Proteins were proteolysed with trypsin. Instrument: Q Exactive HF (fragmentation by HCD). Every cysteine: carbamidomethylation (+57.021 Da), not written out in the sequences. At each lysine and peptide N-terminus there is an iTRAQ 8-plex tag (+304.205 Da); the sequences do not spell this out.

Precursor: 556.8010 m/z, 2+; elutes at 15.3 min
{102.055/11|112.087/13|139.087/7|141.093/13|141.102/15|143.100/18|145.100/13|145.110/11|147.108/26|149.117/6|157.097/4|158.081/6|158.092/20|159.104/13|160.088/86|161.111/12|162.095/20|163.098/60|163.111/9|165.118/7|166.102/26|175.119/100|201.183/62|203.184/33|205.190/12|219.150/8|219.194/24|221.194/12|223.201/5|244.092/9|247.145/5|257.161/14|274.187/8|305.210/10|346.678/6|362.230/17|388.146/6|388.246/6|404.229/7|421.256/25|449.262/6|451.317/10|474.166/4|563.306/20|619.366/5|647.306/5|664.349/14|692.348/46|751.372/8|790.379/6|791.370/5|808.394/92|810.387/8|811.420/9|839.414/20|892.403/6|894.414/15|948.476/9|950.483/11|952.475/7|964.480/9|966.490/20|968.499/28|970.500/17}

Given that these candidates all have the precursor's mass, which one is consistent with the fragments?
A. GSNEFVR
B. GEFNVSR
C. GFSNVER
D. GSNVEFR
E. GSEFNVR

GSNEFVR, candidate A. Totals of matched b and y ions: 10 for A, 3 for B, 3 for C, 6 for D and 7 for E.

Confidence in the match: very strong, 98%
Matched peaks:
imm. E	102.06
imm. R-NH3	112.09
y1-NH3	158.09
y1	175.12
y2-NH3	257.16
y2	274.19
tag ion	305.21
b1	362.23
y3-NH3	404.23
y3	421.26
b2	449.26
b3	563.31
y5-NH3	647.31
y5	664.35
b4	692.35
y6	751.37
a5	811.42
b5	839.41